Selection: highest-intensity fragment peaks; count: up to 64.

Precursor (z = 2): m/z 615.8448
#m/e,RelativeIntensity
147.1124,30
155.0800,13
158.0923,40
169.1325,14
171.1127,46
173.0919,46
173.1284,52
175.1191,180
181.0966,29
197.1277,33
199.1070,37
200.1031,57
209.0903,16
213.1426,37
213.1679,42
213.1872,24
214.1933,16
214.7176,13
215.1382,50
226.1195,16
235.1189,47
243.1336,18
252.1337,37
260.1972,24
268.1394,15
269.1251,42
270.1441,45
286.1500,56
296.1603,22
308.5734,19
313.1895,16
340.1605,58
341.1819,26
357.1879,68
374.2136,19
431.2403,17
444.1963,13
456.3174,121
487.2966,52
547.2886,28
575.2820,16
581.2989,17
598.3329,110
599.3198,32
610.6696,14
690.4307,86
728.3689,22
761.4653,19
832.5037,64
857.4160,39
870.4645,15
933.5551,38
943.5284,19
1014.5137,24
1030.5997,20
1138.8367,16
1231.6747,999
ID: AEPTAAPHPVLK
Match confidence: secure
Modifications: none | Theoretical neutral mass: 1229.6768 Da | Intensity explained: 16% | Bond coverage: 8 of 11 | Protein: Transcriptional repressor p66-alpha (GATAD2A, Q86YP4) | Position in protein: 488-499 | Taxon: Homo sapiens | Observed mass: 1229.675 Da | Residues whose order the peaks leave open: A1-E2, P7-H8, P9-V10
Annotation: 147.1124 (y1); 260.1972 (y2); 456.3174 (y4); 690.4307 (y6); 761.4653 (y7); 832.5037 (y8); 933.5551 (y9); 1030.5997 (y10); 173.0919 (a2); 270.1441 (a3)

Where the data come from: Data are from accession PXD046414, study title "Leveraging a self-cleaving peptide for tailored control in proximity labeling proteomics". Sample from Homo sapiens. Sample conditions: material: cells; extract: streptavidin pull-down of biotinylated proteins. Enzyme used for proteolysis: trypsin. For these measurements the instrument was Q Exactive HF. The peak lists were processed by MaxQuant, which moves fragments of known charge to their 1+ m/z.